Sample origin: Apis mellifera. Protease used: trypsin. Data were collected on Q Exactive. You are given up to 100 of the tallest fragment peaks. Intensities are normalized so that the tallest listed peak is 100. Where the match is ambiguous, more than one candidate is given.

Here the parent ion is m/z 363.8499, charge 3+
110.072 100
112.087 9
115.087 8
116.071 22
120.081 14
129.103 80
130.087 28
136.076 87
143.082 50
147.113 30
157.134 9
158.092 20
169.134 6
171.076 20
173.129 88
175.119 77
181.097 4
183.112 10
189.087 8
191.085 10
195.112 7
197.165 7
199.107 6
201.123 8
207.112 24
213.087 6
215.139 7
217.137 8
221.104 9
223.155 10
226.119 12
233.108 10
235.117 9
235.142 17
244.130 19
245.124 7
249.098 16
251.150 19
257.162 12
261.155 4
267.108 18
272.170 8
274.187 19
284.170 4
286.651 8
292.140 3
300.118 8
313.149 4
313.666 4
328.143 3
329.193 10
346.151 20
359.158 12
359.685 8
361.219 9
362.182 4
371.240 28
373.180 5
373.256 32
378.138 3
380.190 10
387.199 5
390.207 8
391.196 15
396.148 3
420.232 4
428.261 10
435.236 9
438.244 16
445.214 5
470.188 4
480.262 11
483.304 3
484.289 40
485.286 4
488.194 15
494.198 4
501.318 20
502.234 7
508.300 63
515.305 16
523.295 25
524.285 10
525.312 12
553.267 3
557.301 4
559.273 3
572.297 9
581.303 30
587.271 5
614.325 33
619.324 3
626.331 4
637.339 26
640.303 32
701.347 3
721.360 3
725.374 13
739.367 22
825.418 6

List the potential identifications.
SLSTEHLM[+15.9949]R
Reliability: 95%

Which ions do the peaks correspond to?
175.119 (y1+), 435.236 (y3+), 572.297 (y4+), 286.651 (y4++), 701.347 (y5+), 445.214 (y7++), 201.123 (b2+), 158.092 (y1-NH3+), 371.240 (y3-CH4SO+), 508.300 (y4-CH4SO+), 637.339 (y5-CH4SO+), 825.418 (y7-CH4SO+), 183.112 (b2-H2O+), 173.129 (a2+), 362.182 (internal EHL-H2O), 380.190 (internal EHL), 110.072 (immonium H), 112.087 (immonium R-NH3)